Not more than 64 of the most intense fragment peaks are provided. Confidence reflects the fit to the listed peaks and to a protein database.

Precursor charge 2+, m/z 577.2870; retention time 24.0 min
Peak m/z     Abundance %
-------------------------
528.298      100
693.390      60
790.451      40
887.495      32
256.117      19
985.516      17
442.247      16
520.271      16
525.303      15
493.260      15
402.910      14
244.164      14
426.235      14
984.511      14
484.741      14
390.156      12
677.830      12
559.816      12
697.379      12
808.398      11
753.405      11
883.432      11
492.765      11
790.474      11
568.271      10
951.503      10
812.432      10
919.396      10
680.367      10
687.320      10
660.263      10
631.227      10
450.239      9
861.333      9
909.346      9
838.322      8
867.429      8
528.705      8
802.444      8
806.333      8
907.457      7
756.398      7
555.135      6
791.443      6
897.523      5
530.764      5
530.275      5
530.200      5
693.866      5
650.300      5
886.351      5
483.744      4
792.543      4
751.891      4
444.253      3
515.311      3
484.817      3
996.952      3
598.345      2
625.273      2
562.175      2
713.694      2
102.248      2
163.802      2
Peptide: VS(ph)PPPAPSPPK [near certain, 99%]
Calculated mass: 1152.5580 Da
Protein's organism: Homo sapiens
Precursor neutral mass: 1152.559 Da
Assigned peaks:
| m/z | ion |
|---|---|
| 244.164 | y2 |
| 444.253 | y9^2 |
| 525.303 | y5 |
| 528.298 | precursor-H3PO4^2 |
| 693.390 | y7 |
| 790.451 | y8 |
| 812.432 | b9-H3PO4 |
| 887.495 | y9 |

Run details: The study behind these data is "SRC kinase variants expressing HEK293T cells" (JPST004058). The sample was prepared from Homo sapiens. Experimental condition: strain: HEK293T; material: cell lysate; extract: TiO2 phosphopeptide enrichment. Proteolysis: trypsin.